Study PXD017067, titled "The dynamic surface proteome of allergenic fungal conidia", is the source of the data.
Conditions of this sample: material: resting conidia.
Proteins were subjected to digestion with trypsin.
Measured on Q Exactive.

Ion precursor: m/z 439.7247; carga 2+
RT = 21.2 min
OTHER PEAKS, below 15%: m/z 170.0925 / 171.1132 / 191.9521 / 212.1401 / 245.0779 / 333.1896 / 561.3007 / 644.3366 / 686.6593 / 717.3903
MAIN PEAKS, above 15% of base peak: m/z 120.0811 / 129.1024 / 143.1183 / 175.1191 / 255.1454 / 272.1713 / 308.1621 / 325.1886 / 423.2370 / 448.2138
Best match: GIM(+15.99)IDTGR, probability 99%
Modifications: oxidation on M3; Elemental formula: C35H63N11O13S; Precursor error: +2.4 ppm; Share of listed intensity explained: 39%; Backbone bonds with an ion: 5 of 7; Precursor neutral mass: 877.435 Da; Order not fixed by the main ion series: G1-I2, T6-G7
Peak annotations: 143.1183 = a2, 171.1132 = b2, 175.1191 = y1, 333.1896 = y3, 448.2138 = y4, 561.3007 = y5, 644.3366 = y6-64